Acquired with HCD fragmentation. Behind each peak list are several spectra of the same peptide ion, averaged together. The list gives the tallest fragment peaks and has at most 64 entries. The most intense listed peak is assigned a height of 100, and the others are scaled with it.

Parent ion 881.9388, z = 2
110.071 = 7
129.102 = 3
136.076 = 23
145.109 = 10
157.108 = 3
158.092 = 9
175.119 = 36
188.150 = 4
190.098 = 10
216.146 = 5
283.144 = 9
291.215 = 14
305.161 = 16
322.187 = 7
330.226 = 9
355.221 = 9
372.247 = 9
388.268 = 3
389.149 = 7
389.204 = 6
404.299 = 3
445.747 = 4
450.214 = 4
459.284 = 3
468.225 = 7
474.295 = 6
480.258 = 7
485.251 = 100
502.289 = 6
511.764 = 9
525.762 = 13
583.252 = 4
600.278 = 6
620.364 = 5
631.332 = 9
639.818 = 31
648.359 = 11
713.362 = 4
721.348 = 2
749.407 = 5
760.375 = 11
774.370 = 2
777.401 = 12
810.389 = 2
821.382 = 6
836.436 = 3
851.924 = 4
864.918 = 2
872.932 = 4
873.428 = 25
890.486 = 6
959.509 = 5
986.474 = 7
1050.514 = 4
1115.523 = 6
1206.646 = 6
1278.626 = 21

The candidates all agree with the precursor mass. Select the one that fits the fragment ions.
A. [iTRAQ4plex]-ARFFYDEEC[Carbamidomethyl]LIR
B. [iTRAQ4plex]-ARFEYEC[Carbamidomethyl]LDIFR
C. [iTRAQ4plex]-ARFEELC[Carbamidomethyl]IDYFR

Candidate C: [iTRAQ4plex]-ARFEELC[Carbamidomethyl]IDYFR.

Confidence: secure, 99%
Peak identities:
485.251: y3
175.119: y1
639.818: b9^2
873.428: parent-17^2
136.076: immonium Y
1278.626: b9
305.161: y2-17
525.762: b7^2
777.401: b5
648.359: b4
760.375: b5-17
145.109: intact tag
158.092: y1-17
372.247: b2
631.332: b4-17
355.221: b2-17
322.187: y2
986.474: y7
468.225: y3-17
389.149: internal-C[Carbamidomethyl]ID
600.278: y4
890.486: b6
502.289: b3-17
1115.523: y8
749.407: a5
216.146: b1
620.364: a4
445.747: b6^2
188.150: a1
1050.514: b7
872.932: parent-18^2
583.252: y4-17
713.362: y5
157.108: y1-18
721.348: b10^2
774.370: y11^2